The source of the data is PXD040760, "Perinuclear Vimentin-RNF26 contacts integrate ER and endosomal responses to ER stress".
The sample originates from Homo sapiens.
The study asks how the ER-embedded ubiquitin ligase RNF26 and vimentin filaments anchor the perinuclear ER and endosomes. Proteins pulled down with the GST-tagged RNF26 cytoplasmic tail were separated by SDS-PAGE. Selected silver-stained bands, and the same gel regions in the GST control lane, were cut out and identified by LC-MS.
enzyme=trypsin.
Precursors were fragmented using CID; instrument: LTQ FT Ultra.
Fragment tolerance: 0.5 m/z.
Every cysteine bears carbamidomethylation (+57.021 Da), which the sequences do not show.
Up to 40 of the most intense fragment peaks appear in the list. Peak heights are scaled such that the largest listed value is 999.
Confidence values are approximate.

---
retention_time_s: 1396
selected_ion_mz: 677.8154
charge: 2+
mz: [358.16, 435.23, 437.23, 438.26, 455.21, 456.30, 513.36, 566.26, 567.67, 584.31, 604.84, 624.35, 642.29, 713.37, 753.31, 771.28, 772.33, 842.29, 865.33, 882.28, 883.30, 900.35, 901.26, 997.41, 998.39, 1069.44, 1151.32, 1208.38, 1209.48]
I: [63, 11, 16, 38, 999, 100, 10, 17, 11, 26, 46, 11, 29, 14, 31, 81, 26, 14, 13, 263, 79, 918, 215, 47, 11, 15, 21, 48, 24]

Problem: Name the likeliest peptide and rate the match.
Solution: ERLNEEEPPGGQ [confident, 99%]

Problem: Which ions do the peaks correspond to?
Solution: y4 (358.16), y5 (455.21), y6 (584.31), b5 (642.29), b6 (771.28), b7 (900.35), b8 (997.41), y5-NH3 (438.26), y6-H2O (566.26), b6-H2O (753.31), b7-H2O (882.28), y5 13C (456.30), b6 13C (772.33), b7 13C (901.26), b8 13C (998.39)

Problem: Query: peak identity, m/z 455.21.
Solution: m/z 455.21, ion y5, the last 5 residues (PPGGQ), charge 1+.